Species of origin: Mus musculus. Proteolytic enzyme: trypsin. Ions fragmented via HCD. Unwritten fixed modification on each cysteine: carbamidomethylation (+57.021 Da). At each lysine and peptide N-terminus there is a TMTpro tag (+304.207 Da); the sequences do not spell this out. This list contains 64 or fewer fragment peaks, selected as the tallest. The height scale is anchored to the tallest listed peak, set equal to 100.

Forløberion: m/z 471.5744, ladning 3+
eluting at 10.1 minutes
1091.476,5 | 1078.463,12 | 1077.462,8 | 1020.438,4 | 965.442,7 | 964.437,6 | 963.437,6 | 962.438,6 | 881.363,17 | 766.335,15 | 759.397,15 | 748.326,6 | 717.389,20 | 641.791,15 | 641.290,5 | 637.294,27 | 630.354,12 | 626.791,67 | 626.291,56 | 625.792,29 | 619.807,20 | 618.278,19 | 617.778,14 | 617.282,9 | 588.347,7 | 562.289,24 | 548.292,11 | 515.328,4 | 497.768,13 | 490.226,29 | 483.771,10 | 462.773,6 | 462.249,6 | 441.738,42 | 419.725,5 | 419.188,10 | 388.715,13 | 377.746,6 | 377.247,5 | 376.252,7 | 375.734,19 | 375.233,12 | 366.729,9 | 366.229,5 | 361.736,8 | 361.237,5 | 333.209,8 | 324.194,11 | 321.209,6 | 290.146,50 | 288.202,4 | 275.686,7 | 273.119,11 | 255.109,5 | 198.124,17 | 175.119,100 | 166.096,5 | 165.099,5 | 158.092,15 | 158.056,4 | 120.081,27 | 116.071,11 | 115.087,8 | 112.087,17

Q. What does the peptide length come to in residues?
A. It contains 9 residues.

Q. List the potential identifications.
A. ARDEFAEDR - near certain, 99%

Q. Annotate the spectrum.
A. imm. R-NH3 at 112.087 | imm. F at 120.081 | y1-NH3 at 158.092 | y1 at 175.119 | y2-NH3 at 273.119 | y2 at 290.146 | b3^2+ at 324.194 | b1 at 376.252 | b4^2+ at 388.715 | y3 at 419.188 | b5^2+ at 462.249 | y4 at 490.226 | b6^2+ at 497.768 | b2-NH3 at 515.328 | b7^2+ at 562.289 | b8^2+ at 619.807 | b3-NH3 at 630.354 | y5 at 637.294 | y6-H2O at 748.326 | b4-NH3 at 759.397 | y6 at 766.335 | y7 at 881.363 | y8-NH3 at 1020.438

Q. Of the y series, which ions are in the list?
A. y1, y2, y3, y4, y5, y6 and y7.